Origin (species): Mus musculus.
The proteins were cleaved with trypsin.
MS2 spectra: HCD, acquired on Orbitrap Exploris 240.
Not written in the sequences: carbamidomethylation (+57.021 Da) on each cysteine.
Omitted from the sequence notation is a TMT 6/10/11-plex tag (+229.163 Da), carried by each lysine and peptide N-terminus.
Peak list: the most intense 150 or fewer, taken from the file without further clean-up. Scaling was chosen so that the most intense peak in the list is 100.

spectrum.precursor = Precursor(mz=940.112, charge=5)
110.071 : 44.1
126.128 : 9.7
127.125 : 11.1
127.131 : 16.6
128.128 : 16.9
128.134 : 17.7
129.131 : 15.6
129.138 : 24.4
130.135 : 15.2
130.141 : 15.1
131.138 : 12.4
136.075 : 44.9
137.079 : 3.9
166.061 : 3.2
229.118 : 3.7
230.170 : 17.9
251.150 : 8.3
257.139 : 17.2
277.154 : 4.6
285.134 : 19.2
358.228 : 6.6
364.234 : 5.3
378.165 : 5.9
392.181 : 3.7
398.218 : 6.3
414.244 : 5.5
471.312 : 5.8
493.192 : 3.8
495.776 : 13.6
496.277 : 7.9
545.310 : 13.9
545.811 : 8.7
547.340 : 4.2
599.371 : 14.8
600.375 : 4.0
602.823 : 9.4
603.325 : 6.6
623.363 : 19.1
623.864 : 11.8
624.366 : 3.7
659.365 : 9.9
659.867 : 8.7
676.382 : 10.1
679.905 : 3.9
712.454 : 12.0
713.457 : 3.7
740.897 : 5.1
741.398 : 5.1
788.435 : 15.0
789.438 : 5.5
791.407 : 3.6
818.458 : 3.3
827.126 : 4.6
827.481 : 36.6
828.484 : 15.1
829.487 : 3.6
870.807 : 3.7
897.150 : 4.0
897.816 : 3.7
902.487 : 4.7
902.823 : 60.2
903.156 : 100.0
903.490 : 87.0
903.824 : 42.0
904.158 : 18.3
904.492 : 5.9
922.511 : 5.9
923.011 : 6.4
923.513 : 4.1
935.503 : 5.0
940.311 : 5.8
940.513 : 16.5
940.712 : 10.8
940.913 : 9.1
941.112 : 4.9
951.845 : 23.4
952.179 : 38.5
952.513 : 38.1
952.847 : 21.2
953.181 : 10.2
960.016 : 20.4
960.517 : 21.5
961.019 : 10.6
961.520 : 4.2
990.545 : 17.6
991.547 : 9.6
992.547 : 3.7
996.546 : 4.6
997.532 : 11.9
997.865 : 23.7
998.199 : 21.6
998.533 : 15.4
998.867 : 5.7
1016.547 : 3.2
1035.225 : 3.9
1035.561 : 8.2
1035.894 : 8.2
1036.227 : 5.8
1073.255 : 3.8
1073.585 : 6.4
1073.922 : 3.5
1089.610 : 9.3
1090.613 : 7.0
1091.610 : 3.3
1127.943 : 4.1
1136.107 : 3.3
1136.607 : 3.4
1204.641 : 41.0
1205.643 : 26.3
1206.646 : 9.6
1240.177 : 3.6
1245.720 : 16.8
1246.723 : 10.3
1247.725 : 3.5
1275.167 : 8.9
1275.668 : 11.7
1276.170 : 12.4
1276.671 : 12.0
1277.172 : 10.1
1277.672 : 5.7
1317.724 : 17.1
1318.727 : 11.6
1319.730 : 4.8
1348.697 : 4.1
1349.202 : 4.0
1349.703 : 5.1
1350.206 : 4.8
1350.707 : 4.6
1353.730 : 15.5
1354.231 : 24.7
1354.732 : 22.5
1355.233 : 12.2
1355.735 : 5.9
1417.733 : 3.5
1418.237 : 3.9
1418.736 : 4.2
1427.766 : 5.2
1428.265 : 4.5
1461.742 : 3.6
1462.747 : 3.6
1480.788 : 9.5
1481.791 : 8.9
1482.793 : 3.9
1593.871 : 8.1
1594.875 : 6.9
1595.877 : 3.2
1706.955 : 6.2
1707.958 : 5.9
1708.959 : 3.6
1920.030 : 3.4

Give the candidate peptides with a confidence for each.
QLQLDYVDLYLIHFPMAMKPGENYLPKDENGK
Probability: 0.99

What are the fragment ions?
y3 +NGK (547.340), y4 +E (676.382), y5 +D (791.407), y7 +PK (1245.720), y7(2+) (623.363), y8(2+) +L (679.905), y10(2+) +NY (818.458), y13(2+) +PGE (960.016), y18(2+) (1353.730), y18(3+) (902.823), y19(3+) +F (951.845), y20(3+) +H (997.532), y21(3+) +I (1035.225), b1 +Q (358.228), b2 +L (471.312), b3 +Q (599.371), b4 +L (712.454), b5 +D (827.481), b6 +Y (990.545), b7 +V (1089.610), b8 +D (1204.641), b9 +L (1317.724), b10 +Y (1480.788), b11 +L (1593.871), b12 +I (1706.955), b13(2+) +H (922.511), y12-H2O(2+) (902.487), b15-H2O(2+) (1035.561), internal LD (229.118), internal IH (251.150), internal HF-CO (257.139), internal LY (277.154), internal HF (285.134), internal LIH (364.234), internal DYV (378.165), internal LDY (392.181), internal IHF (398.218), internal DYVD (493.192), internal PMAMK (788.435), imm(H) (110.071), imm(Y) (136.075), tag ion (230.170), tag reporter (126.128), tag reporter (127.125), tag reporter (127.131), tag reporter (128.128), tag reporter (128.134), tag reporter (129.131), tag reporter (129.138), tag reporter (130.135), tag reporter (130.141), tag reporter (131.138), imm(Y) iso1 (137.079), b3 iso1 (600.375), y7(2+) iso1 (623.864), y7(2+) iso2 (624.366), b4 iso1 (713.457), internal PMAMK iso1 (789.438), b5 iso1 (828.484), b5 iso2 (829.487), y18(3+) iso1 (903.156), y18(3+) iso2 (903.490), y18(3+) iso3 (903.824), b13(2+) iso1 (923.011), b13(2+) iso2 (923.513), y19(3+) iso1 (952.179), y19(3+) iso2 (952.513), y19(3+) iso3 (952.847), y13(2+) iso1 (960.517), y13(2+) iso2 (961.019), y13(2+) iso3 (961.520), b6 iso1 (991.547), b6 iso2 (992.547), y20(3+) iso1 (997.865), y20(3+) iso2 (998.199), y20(3+) iso3 (998.533), b7 iso1 (1090.613), b7 iso2 (1091.610), b8 iso1 (1205.643), b8 iso2 (1206.646), y7 iso1 (1246.723), y7 iso2 (1247.725), b9 iso1 (1318.727), b9 iso2 (1319.730), y18(2+) iso1 (1354.231), y18(2+) iso2 (1354.732), y18(2+) iso3 (1355.233), b10 iso1 (1481.791), b10 iso2 (1482.793), b11 iso1 (1594.875), b11 iso2 (1595.877), b12 iso1 (1707.958), b12 iso2 (1708.959)

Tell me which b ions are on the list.
b1, b2, b3, b4, b5, b6, b7, b8, b9, b10, b11, b12 and b13.